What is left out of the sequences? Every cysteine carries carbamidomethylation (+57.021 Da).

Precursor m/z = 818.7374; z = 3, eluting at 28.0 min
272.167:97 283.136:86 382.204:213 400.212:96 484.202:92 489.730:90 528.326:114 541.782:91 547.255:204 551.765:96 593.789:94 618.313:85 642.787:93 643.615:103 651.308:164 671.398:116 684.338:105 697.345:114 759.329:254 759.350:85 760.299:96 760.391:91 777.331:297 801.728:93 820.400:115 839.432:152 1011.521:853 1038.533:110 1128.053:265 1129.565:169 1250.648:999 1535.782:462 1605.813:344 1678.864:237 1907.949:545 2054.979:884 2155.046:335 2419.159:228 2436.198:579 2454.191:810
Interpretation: AQTVM[Oxidation]TEAAGLDPAAPEDAAQKPR [0.90]
Molecular formula: C102H168N30O38S
Calculated monoisotopic mass: 2453.1857 Da
Error: +1.9 ppm
Share of listed intensity explained: 59%
Bond coverage: 9 of 23
Protein's organism: Caulobacter vibrioides
Stretches of unproven order: A1-Q2, T3-V4, T6-E7, G10-D12, P13-A14, P16-A20, Q21-R24
Ion assignments:
- y12, 1250.648
- y20, 2054.979
- y9, 1011.521
- p, 2454.191
- y19, 1907.949
- y15, 1535.782
- y22(2+), 1128.053
- b7-H2O, 759.329
- b4-H2O, 382.204
- b5, 547.255
- y17(2+), 839.432
- y4, 528.326
- internal PEDAA, 484.202
- y10(2+), 541.782

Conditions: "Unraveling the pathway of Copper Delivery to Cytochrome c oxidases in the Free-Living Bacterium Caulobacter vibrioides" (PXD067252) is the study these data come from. The sample comes from Caulobacter vibrioides NA1000. Conditions of this sample: strain: NA1000; material: whole cells. Peptides were generated by digestion with trypsin. The measurements were made on timsTOF Pro.